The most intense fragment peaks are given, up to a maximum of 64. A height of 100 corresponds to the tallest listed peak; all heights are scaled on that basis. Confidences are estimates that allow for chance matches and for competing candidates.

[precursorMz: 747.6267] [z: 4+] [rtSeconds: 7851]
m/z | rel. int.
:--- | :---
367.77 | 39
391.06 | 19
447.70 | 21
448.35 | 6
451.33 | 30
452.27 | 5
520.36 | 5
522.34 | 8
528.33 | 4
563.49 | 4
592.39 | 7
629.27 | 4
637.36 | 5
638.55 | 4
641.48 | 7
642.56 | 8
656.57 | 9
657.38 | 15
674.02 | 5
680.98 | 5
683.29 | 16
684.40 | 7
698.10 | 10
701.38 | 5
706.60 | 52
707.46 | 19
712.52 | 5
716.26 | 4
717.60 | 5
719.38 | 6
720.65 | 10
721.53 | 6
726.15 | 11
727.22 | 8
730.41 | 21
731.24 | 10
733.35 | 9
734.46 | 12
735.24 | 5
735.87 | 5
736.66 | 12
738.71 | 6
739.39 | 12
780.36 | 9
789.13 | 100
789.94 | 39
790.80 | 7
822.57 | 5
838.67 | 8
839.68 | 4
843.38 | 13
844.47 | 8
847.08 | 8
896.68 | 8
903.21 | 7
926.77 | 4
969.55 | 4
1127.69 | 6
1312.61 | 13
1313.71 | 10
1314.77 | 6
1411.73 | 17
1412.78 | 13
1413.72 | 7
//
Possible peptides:
1. LEGDLTGPSVDVEVPDVELEC(cam)PDAK(tmtpro) (prob. 0.99)
Mods: carbamidomethylation on C21 and a TMTpro tag on K25; Chemical formula: C122[13C]7H208N28[15N]2O48S; Monoisotopic mass: 2986.4654 Da; Share of listed intensity explained: 48%; Protein match: Neuroblast differentiation-associated protein AHNAK (AHNAK, Q09666); Protein's organism: Homo sapiens; Order not shown by the fragments: L1-L5, G7-V10, D11-V12, P15-E20
Peak assignments:
451.33 y(1)
522.34 y(2)
637.36 y(3)
734.46 y(4)
367.77 y(4)^2
447.70 y(5)^2
789.13 y(11)^2
838.67 y(12)^2
903.21 y(13)^2
528.33 b(5)
629.27 b(6)
969.55 b(10)
592.39 b(12)^2
1312.61 b(13)
1411.73 b(14)
706.60 b(14)^2
1127.69 b(21)^2
452.27 y(1)+i
1313.71 b(13)+i
1412.78 b(14)+i

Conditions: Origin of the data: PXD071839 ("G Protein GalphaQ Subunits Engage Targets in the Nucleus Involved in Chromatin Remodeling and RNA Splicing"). Species sampled: Homo sapiens. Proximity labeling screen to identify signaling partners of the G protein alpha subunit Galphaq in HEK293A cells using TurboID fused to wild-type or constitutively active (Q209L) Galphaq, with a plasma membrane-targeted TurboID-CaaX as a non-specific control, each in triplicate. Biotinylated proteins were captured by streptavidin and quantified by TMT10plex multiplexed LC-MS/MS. Sample conditions: strain: HEK293A; material: cells; extract: streptavidin pulldown of biotinylated proteins; multiplexed conditions: Galphaq(Q209L)-TurboID, Galphaq(wild type)-TurboID, TurboID-CaaX control. Digest: trypsin. Fragmentation was carried out by CID, with Orbitrap Fusion as the instrument. Expect fragment mass errors of up to 0.5 m/z.